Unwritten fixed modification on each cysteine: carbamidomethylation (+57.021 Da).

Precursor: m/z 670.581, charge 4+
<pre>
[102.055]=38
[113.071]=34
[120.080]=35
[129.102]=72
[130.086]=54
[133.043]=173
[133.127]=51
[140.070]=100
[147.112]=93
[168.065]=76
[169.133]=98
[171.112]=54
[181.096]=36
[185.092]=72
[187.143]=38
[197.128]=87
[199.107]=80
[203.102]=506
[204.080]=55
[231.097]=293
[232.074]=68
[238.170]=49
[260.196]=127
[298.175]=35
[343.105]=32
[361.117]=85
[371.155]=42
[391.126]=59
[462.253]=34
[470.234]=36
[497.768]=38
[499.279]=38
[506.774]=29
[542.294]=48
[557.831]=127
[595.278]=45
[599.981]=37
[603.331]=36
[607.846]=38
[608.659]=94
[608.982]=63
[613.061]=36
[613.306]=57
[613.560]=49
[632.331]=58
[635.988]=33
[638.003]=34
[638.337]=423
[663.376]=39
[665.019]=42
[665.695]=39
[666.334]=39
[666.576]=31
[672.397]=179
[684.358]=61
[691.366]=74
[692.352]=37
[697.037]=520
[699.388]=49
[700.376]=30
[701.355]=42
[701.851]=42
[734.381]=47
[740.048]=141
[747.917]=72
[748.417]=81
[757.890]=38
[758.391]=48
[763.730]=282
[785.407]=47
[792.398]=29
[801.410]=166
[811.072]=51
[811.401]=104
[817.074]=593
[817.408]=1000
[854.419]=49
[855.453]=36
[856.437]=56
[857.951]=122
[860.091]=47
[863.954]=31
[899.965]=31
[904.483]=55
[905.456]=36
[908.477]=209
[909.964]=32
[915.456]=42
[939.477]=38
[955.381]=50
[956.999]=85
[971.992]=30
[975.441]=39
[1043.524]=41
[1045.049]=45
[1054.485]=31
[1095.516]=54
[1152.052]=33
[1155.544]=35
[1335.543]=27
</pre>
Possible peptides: {"TECAEPPRDEPPADGALKRAEELK": "90%"}
Modifications: only the fixed ones; Calculated monoisotopic mass: 2678.2970 Da; Cleavages seen: 11 of 23; Source protein: Serine/threonine-protein phosphatase 5 (PPP5C, P53041); Position in protein: 9-32; Species: Homo sapiens; Residues whose order the peaks leave open: R8-E10, P12-D14, G15-E22
Assignments:
immonium E 102.055
y1-H2O 129.102
y1-NH3 130.086
immonium C(cam) 133.043
y1 147.112
a2 203.102
b2 231.097
y2 260.196
int ECA-H2O 343.105
int ECA 361.117
b3 391.126
y10 2+ 557.831
int PPRDE 595.278
y22 4+ 613.061
y17 3+ 632.331
y19 3+ 697.037
y13 2+ 699.388
y20 3+ 740.048
y14 2+ 747.917
y14 2+ M+1 748.417
y21 3+ 763.730
y22 3+ 817.074
y22 3+ M+1 817.408
y23 3+ 860.091
y17-NH3 2+ 939.477
y19 2+ 1045.049

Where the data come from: Species: Homo sapiens. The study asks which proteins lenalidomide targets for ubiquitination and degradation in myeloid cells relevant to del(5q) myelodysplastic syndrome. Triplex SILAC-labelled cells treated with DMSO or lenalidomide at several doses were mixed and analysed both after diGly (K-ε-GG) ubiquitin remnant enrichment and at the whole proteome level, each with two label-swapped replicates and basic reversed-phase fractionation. Proteolysis was carried out with trypsin. MS2 fragmentation method: HCD.